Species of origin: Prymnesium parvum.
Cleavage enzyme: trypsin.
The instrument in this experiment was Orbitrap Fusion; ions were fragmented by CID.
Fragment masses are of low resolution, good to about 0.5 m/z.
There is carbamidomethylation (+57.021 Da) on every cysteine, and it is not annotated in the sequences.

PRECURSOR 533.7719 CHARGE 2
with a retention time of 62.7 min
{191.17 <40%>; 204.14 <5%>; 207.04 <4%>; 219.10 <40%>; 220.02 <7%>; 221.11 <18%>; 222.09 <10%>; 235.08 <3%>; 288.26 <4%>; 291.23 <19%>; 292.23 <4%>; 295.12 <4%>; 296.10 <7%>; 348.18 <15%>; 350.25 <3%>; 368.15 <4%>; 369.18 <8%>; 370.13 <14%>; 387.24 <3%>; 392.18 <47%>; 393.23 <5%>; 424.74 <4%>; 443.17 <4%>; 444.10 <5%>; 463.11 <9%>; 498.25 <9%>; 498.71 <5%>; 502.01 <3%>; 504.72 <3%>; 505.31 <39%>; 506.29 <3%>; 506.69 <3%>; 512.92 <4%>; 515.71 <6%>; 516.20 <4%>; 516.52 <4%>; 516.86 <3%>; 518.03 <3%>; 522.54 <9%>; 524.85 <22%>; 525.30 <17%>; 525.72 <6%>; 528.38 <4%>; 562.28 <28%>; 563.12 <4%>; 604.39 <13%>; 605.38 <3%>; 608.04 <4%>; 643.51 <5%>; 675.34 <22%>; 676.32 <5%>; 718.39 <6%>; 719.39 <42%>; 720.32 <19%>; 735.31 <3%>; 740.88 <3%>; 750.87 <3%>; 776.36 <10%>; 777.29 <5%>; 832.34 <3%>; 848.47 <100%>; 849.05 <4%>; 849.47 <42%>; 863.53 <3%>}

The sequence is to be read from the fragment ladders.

The precursor appears at m/z 533.7719 with charge 2+; its neutral mass is 1065.529 Da.

For the y series, read from the C-terminus and start from water plus a proton (19.018):
y2 204.14: +185.12 = a mass that would fit A + N, or G + K/Q
y3 291.23: +87.09 = S
y4 392.18: +100.95 = T
y5 505.31: +113.13 = L/I
y6 604.39: +99.08 = V
y7 719.39: +115.00 = D
y8 848.47: +129.08 = E
From the final y ion to the full peptide (MH+): 218.07 = a mass that would fit A + F, or A + M(+15.99), or M + S

b ions, from the N-terminus, starting at a proton (1.007):
b2 219.10: +218.09 = a mass that would fit A + F, or A + M(+15.99), or M + S
b3 348.18: +129.08 = E
b4 463.11: +114.93 = D
b5 562.28: +99.17 = V
b6 675.34: +113.06 = L/I
b7 776.36: +101.02 = T
b8 863.53: +87.17 = S
MH+ - H2O - last b ion: 185.00 = a mass that would fit A + N, or G + K/Q

Together the steps give [218.09]EDVLTS[185.12], with each open stretch written as its mass. Mass does not tell L from I, so L stands for either.

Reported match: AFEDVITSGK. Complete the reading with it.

218.09 Da is AF, whose residues add up to 218.106.
185.12 Da is GK, whose residues add up to 185.116.
Its calculated mass is 1065.534 Da, and the precursor gives 1065.529.

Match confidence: 99%
What each peak is:
y2: 204.14
y3: 291.23
y4: 392.18
y5: 505.31
y6: 604.39
y7: 719.39
y8: 848.47
y8^2: 424.74
y9^2: 498.25
b2: 219.10
b3: 348.18
b4: 463.11
b5: 562.28
b6: 675.34
b7: 776.36
b8: 863.53
a2: 191.17
precursor-H2O^2: 524.85
y4 13C: 393.23
y5 13C: 506.29
b5 13C: 563.12
y6 13C: 605.38
b6 13C: 676.32
y7 13C: 720.32
b7 13C: 777.29